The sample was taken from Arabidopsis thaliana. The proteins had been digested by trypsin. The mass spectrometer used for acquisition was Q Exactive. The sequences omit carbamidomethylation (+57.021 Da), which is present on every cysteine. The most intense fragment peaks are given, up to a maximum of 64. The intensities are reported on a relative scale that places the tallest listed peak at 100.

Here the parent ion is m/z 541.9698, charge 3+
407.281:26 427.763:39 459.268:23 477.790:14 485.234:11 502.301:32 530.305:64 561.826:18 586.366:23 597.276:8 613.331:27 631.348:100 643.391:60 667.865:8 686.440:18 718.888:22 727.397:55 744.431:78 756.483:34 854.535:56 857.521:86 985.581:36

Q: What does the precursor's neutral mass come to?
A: From (m/z − 1.00728) × 3 we get 1622.888 Da.

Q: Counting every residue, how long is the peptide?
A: Number of residues: 15.

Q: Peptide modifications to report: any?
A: None to report.

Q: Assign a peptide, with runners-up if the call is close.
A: GLTETHQTLIANGLR, probability 0.99

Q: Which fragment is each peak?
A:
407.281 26 n/a
427.763 39 n/a
459.268 23 y4
477.790 14 n/a
485.234 11 n/a
502.301 32 n/a
530.305 64 y5
561.826 18 y10 2+
586.366 23 n/a
597.276 8 n/a
613.331 27 n/a
631.348 100 n/a
643.391 60 y6
667.865 8 y12-H2O 2+
686.440 18 n/a
718.888 22 y13-NH3 2+
727.397 55 y13 2+
744.431 78 n/a
756.483 34 y7
854.535 56 n/a
857.521 86 y8
985.581 36 y9

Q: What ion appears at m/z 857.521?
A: You are looking at y8 at m/z 857.521, which corresponds to the last 8 residues (TLIANGLR), charge 1+.